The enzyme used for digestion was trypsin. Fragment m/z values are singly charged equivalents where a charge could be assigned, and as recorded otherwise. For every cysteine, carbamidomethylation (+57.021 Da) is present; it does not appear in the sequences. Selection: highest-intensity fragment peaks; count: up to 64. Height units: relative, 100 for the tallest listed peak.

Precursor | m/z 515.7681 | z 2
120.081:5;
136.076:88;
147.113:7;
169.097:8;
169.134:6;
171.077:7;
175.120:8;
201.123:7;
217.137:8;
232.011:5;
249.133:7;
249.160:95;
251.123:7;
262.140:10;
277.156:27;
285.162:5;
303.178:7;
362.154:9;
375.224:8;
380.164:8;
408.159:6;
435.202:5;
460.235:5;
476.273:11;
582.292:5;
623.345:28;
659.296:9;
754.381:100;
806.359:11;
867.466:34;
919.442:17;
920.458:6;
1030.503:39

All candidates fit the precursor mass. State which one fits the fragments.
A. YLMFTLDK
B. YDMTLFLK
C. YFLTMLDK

A fits best. Matched b and y ions by option: 8 for A, 2 for B and 4 for C.

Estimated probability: 0.99
Identified fragments:
  120.081 F immonium
  136.076 Y immonium
  147.113 y1
  249.160 a2
  262.140 y2
  277.156 b2
  362.154 MFT-18 internal
  375.224 y3
  380.164 MFT internal
  476.273 y4
  623.345 y5
  754.381 y6
  867.466 y7